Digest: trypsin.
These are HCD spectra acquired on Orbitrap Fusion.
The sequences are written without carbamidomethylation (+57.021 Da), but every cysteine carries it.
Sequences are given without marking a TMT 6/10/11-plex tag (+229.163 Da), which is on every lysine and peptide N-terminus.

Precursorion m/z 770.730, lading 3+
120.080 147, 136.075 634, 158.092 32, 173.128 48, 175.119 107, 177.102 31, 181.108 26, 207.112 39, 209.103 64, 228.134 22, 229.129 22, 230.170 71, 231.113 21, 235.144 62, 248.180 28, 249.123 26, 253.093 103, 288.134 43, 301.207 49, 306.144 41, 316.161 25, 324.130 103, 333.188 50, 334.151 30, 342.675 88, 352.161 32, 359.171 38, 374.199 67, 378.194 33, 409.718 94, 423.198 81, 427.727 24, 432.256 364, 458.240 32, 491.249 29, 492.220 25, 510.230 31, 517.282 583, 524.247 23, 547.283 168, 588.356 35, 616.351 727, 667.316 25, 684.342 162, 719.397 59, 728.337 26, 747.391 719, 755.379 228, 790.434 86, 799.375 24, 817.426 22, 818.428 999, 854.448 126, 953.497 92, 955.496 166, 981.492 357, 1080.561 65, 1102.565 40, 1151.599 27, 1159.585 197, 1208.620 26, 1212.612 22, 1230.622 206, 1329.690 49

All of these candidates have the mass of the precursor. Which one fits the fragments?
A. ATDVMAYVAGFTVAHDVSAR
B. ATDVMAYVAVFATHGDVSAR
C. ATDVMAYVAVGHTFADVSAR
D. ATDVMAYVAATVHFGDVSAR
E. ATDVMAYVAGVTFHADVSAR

Which one? A, ATDVMAYVAGFTVAHDVSAR.

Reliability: very high
Peak identities: y1+ = 175.119 | y3+ = 333.188 | y4+ = 432.256 | y5+ = 547.283 | y6+ = 684.342 | y6++ = 342.675 | y7+ = 755.379 | y7++ = 378.194 | y8+ = 854.448 | y8++ = 427.727 | y9+ = 955.496 | y10+ = 1102.565 | y11+ = 1159.585 | y12+ = 1230.622 | y13+ = 1329.690 | b1+ = 301.207 | b3+ = 517.282 | b4+ = 616.351 | b5+ = 747.391 | b6+ = 818.428 | b7+ = 981.492 | b8+ = 1080.561 | b9+ = 1151.599 | b10+ = 1208.620 | y1-NH3+ = 158.092 | y2-NH3+ = 229.129 | y3-NH3+ = 316.161 | y6-NH3+ = 667.316 | y12-H2O+ = 1212.612 | a4+ = 588.356 | a5+ = 719.397 | a6+ = 790.434 | a7+ = 953.497 | internal-AH-CO = 181.108 | internal-AH = 209.103 | internal-VAG = 228.134 | internal-FT-H2O = 231.113 | internal-FT = 249.123 | internal-HD = 253.093 | internal-GFT-H2O = 288.134 | internal-GFT = 306.144 | internal-AHD = 324.130 | internal-HDV = 352.161 | internal-VAHD = 423.198 | F immonium = 120.080 | Y immonium = 136.075 | whole tag = 230.170